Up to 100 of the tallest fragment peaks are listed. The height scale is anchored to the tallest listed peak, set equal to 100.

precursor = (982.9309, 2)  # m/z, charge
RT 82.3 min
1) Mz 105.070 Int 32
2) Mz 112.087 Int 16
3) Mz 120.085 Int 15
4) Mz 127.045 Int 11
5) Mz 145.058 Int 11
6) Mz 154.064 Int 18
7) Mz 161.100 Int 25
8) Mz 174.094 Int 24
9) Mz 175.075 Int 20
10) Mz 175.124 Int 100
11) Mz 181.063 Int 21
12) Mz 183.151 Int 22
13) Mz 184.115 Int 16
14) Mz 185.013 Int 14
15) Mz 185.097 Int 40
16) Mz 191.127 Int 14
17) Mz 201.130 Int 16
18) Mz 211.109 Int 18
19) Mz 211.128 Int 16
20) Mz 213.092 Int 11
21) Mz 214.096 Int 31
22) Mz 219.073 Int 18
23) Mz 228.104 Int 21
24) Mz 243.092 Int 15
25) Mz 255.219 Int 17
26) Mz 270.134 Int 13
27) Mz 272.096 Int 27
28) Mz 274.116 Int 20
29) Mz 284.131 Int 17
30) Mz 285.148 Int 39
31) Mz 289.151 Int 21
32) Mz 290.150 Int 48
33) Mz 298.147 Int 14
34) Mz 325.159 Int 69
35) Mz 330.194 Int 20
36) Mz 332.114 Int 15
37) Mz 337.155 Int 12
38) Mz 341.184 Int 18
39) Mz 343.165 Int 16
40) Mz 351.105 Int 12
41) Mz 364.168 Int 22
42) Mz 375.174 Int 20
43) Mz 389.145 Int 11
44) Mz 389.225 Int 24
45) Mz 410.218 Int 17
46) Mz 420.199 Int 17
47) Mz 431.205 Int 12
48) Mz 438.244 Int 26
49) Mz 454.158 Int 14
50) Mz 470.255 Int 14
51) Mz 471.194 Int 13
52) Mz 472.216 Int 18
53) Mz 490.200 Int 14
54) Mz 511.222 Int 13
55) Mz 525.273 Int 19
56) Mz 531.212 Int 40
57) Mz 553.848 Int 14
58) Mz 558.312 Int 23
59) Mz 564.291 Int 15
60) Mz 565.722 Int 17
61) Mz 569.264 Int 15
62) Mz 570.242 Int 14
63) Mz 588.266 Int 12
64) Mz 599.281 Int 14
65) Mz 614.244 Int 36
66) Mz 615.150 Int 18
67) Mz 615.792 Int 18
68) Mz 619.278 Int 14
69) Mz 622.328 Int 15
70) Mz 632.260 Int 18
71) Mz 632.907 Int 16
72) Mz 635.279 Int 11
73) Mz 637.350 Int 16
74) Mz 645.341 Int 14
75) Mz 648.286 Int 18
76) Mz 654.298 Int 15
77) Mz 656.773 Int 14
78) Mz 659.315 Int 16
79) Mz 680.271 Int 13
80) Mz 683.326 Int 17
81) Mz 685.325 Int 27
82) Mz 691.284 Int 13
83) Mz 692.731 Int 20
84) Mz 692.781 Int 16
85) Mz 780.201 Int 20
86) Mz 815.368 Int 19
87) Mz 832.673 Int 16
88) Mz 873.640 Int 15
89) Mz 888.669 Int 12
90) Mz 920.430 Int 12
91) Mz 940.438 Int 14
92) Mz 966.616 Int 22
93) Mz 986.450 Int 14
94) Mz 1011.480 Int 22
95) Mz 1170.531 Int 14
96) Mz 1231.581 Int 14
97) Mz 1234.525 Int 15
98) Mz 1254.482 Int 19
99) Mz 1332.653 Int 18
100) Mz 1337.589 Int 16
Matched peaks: y1 at 175.124 | y2 at 290.150 | y7 at 986.450 | y9 at 1234.525 | b2 at 175.075 | b6 at 531.212 | b7 at 632.260 | y4-H2O at 472.216 | y9-CH4SO at 1170.531 | b7-H2O at 614.244 | imm R-NH3 at 112.087 | imm F at 120.085
Proposed peptide: SSDPSGTVM(ox)TWYFAEDR (strong, 90%)
Theoretical neutral mass: 1963.8258 Da
Precursor mass error: +10.9 ppm
Share of listed intensity explained: 18%
Bonds covered: 7 of 16
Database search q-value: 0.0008
Measured neutral mass: 1963.847 Da
Order not shown by the fragments: D3-G6, M9-T10, W11-E15

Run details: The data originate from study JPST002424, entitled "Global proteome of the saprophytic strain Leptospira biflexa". Leptospira biflexa cell proteins separated by SDS-PAGE; lanes cut into sections, in-gel digested, analysed by LC-MS/MS on a Q Exactive. Recorded for this sample: organism: Leptospira biflexa; strain: serovar Patoc strain Patoc 1 (Paris); fraction: gel section 9. Digestion: trypsin. Acquired on Q Exactive.